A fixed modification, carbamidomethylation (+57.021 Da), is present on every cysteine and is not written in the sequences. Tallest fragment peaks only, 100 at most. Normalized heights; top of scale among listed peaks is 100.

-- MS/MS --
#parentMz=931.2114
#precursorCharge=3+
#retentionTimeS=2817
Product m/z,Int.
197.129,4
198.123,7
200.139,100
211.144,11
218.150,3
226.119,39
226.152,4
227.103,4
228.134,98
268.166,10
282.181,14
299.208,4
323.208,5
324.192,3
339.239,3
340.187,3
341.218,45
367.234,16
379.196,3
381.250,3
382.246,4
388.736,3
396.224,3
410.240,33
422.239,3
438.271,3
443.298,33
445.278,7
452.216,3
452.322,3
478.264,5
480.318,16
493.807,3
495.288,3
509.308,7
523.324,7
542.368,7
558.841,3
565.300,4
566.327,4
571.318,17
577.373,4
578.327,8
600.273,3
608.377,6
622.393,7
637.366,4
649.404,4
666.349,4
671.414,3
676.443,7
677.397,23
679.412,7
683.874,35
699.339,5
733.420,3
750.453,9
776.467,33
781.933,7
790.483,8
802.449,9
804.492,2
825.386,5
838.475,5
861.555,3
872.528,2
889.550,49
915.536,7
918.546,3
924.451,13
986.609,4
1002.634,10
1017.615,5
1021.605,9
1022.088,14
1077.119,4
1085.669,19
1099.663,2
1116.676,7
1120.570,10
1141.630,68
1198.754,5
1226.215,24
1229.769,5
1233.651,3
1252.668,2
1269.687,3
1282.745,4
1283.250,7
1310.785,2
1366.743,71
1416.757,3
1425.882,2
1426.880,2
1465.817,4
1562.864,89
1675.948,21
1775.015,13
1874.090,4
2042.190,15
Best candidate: NILPLAQPAVVLPVPQPEIMEVPKAK
Conf.: almost certain
Calculated monoisotopic mass: 2790.6081 Da; Mass error: +1.5 ppm; Intensity explained: 75%; Backbone bonds with an ion: 19 of 25; Species: Homo sapiens; Precursor neutral mass: 2790.612 Da; Residues the ladder does not order: N1-I2, L5-A6, P8-A9, P17-E18, P23-K24, A25-K26
Peak labels:
197.129 → int(PV)
198.123 → int(QP-CO)
200.139 → a2
211.144 → int(LP)
218.150 → y2
226.119 → int(QP)
227.103 → int(PE)
228.134 → b2
268.166 → int(PAV)
282.181 → int(PLA)
323.208 → b3-H2O
324.192 → b3-NH3
340.187 → int(PEI)
341.218 → b3
367.234 → int(PAVV)
396.224 → int(QPAV)
410.240 → int(PLAQ)
422.239 → int(PVPQ)
438.271 → b4
443.298 → y4
452.216 → int(PQPE)
480.318 → int(PAVVL)
542.368 → y5
565.300 → int(PQPEI)
571.318 → y10++
577.373 → int(PAVVLP)
578.327 → int(PLAQPA)
600.273 → int(PEIME)
622.393 → b6
671.414 → y6
683.874 → y12++
699.339 → int(PEIMEV)
750.453 → b7
781.933 → y14++
802.449 → y7
838.475 → y15++
915.536 → y8
918.546 → b9
1017.615 → b10
1077.119 → y20-NH3++
1099.663 → b11-NH3
1116.676 → b11
1141.630 → y10
1226.215 → y23++
1229.769 → b12
1252.668 → y11-NH3
1269.687 → y11
1282.745 → y24++
1283.250 → y24++ 13C
1366.743 → y12
1425.882 → b14
1426.880 → b14 13C
1465.817 → y13
1562.864 → y14
1675.948 → y15
1775.015 → y16
1874.090 → y17
2042.190 → y19

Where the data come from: The sample was sourced from Homo sapiens. The study asks whether peptides from dietary cow's milk proteins pass into human breast milk. Breast milk from mothers drinking a cup of bovine milk daily was compared, in blinded assays, with milk from mothers on a strict dairy-free diet, using LC-MS/MS peptide identification alongside Western blot and ELISA. The sample: material: breast milk. Fragmentation mode: HCD.